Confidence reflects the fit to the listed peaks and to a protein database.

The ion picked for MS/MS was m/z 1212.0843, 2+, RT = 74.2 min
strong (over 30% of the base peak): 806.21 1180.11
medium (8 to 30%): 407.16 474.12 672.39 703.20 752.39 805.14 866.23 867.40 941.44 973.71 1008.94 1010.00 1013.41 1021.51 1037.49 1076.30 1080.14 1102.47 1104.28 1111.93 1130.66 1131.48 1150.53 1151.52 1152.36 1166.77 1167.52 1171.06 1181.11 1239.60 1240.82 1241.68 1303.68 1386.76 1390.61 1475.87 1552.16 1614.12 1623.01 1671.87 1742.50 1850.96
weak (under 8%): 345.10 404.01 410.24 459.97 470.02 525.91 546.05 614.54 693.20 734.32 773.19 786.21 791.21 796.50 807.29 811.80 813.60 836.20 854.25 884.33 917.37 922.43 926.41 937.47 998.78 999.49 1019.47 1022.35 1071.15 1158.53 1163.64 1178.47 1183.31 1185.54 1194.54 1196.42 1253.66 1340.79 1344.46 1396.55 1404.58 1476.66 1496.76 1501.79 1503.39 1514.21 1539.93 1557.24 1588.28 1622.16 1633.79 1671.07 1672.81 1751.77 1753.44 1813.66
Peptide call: VTGEADVEFATHEDAVAAM(+15.99)SK(+229.16) 99%
Modifications: oxidation on M19 and a TMT 6/10/11-plex tag on K21 | Formula: C100[13C]4H164N25[15N]O38S | Calculated mass: 2422.1525 Da | Mass error: +0.6 ppm | Intensity explained: 18% | Precursor neutral mass: 2422.154 Da
Annotated peaks:
m/z 752.39: y5
m/z 1037.49: y8
m/z 1475.87: y12
m/z 1623.01: y13
m/z 1671.87: b16
m/z 1386.76: b13
m/z 1239.60: b12-H2O
m/z 703.20: y11++
m/z 1166.77: y9
m/z 1102.47: b11-H2O
m/z 1850.96: y15
m/z 1303.68: y10
m/z 672.39: b7
m/z 1501.79: b14
m/z 1672.81: b16 isotope

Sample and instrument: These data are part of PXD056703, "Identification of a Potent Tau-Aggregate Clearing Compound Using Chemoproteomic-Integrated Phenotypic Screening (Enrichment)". Derived from Homo sapiens. Experimental condition: strain: SH-SY5Y; material: cell lysate; extract: streptavidin enrichment of probe-labelled proteins. Enzyme: trypsin. Acquisition details: instrument Orbitrap Fusion Lumos, fragmentation CID. Low-resolution MS/MS; allow 0.5 m/z on fragment masses.